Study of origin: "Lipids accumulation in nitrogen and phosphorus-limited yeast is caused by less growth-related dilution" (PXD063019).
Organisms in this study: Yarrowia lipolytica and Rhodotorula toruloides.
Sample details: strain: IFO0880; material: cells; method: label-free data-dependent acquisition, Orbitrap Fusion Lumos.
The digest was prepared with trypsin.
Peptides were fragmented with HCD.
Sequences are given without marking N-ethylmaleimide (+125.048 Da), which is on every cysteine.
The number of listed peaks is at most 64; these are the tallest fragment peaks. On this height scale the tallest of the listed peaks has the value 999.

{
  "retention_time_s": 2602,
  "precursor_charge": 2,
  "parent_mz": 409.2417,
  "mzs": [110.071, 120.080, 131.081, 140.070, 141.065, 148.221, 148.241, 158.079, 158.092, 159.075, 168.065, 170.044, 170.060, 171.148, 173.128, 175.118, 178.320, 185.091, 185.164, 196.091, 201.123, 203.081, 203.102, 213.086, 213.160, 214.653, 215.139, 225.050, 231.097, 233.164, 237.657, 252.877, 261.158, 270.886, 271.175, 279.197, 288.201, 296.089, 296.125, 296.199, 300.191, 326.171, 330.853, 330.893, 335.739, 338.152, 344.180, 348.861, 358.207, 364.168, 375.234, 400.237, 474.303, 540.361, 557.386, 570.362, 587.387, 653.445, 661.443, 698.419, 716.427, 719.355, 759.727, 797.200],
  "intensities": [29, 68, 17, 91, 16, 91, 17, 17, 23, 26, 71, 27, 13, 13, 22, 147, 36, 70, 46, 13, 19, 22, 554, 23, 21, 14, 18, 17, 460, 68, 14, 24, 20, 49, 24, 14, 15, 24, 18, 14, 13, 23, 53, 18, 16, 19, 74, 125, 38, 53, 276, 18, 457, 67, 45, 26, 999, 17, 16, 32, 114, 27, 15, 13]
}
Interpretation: TELVSLR
Confidence in the match: secure, 99%
Other candidates: -
Modified residues: none
Calculated mass: 816.4705 Da
Explained intensity: 71%
Cleavages seen: 6 of 6
Neutral mass: 816.469 Da
Residues whose order the peaks leave open: none
Marked peaks: 175.12: y1, 288.20: y2, 375.23: y3, 474.30: y4, 237.66: y4^2+, 587.39: y5, 716.43: y6, 231.10: b2, 344.18: b3, 158.09: y1-17, 271.18: y2-17, 358.21: y3-17, 570.36: y5-17, 698.42: y6-18, 213.09: b2-18, 326.17: b3-18, 203.10: a2, 400.24: p-18^2+, 173.13: int SL-28, 185.16: int LV-28, 201.12: int SL, 213.16: int LV, 300.19: int LVS